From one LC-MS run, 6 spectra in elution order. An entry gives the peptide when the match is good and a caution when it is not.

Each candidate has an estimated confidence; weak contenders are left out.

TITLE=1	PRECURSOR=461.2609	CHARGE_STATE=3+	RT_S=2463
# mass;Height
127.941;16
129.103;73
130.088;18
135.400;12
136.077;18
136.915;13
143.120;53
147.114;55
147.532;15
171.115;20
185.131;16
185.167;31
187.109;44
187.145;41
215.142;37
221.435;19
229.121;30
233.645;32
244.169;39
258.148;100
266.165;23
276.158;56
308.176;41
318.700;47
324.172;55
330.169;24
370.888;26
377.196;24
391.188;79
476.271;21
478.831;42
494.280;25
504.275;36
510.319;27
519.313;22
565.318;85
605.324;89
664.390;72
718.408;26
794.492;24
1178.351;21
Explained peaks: y1-H2O = 129.103, y1-NH3 = 130.088, a2 = 143.120, y1 = 147.114, b2 = 171.115, internal-LT-CO = 187.145, internal-LT = 215.142, internal-ID = 229.121, y2-H2O = 258.148, y2 = 276.158, b3 = 308.176, internal-HK[Carboxymethyl] = 324.172, internal-TID = 330.169, y3 = 391.188, b4-H2O = 476.271, b4 = 494.280, y4 = 504.275, b5 = 565.318, y5 = 605.324, b6 = 664.390, y6 = 718.408
What it could be:
1. AVHK[Carboxymethyl]AVLTIDEK - likely, 75%

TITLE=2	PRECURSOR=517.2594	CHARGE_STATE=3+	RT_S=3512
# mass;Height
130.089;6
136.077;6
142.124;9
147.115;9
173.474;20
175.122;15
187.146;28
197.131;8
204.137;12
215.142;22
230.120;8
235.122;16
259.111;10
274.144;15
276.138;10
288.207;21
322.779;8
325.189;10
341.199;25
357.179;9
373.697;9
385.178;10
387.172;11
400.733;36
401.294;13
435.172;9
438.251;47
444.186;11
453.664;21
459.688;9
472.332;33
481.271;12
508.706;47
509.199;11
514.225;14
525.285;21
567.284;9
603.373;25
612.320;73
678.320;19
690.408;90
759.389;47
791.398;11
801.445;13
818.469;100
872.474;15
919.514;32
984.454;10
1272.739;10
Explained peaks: y1-NH3 = 130.089, y1 = 147.115, y2 = 204.137, b2 = 274.144, y3 = 341.199, b3-H2O = 385.178, y4 = 438.251, y5 = 525.285, y6 = 612.320, b5 = 678.320, y7 = 759.389, b6 = 791.398, y8 = 872.474
What it could be:
1. SK[Carboxymethyl]EFQLFSSPHGK - likely, 75%

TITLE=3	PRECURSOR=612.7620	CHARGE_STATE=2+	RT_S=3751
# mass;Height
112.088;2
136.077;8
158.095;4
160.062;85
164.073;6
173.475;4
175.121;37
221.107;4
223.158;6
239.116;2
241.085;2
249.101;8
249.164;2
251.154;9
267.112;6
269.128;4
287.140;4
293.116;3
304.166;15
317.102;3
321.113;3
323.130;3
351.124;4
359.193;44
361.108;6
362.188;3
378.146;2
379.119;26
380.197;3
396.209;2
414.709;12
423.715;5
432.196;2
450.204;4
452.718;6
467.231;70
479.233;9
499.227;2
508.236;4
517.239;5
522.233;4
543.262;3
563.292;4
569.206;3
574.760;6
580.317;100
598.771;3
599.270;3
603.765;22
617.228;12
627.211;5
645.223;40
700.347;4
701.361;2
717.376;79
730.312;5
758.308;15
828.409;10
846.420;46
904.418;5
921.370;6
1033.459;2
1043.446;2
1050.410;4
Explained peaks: imm(R-NH3) = 112.088, imm(Y) = 136.077, y1-NH3 = 158.095, y1 = 175.121, y2-NH3 = 287.140, internal-YE = 293.116, y2 = 304.166, y3-NH3 = 450.204, y3 = 467.231, y4-NH3 = 563.292, y4 = 580.317, parent-H2O++ = 603.765, a5 = 617.228, b5-H2O = 627.211, b5 = 645.223, a6 = 730.312, b6 = 758.308, b7 = 921.370, b8 = 1050.410
What it could be:
1. [Formyl]-GEEDWLYER - probable, 90%
Modifications: formylation on the N-terminus

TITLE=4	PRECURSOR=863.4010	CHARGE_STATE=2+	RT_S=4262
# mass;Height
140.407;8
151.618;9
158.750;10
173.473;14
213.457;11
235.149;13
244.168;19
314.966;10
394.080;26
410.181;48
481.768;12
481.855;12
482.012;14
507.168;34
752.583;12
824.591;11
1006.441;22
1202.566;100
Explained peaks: a2 = 235.149, b3 = 410.181, y8 = 1006.441, y10 = 1202.566
What it could be:
1. YVM[Oxidation]LPVADQDQC[Carboxymethyl]IR selected as M+1 - unlikely, 30%

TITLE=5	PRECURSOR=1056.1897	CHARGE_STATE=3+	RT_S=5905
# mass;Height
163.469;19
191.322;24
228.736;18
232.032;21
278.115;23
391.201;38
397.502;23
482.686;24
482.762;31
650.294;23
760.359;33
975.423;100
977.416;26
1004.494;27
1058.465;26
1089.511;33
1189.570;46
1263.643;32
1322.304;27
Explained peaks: b2 = 278.115, b3 = 391.201, y11-H2O++ = 650.294, internal-PEKEEF = 760.359, y8 = 975.423, y19++ = 1089.511, y10 = 1189.570, b10 = 1263.643
What it could be:
1. YNILPEKEEFPFALGVQTLPQTC[Carboxymethyl]DEPK selected as M+2 - possible, 60%

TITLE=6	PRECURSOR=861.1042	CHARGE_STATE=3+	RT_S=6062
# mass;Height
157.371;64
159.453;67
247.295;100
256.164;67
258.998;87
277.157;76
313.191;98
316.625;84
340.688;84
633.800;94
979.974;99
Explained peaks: nothing assigned
What it could be: unknown

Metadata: The protein sample was treated with trypsin for digestion. MS instrument: Orbitrap Fusion.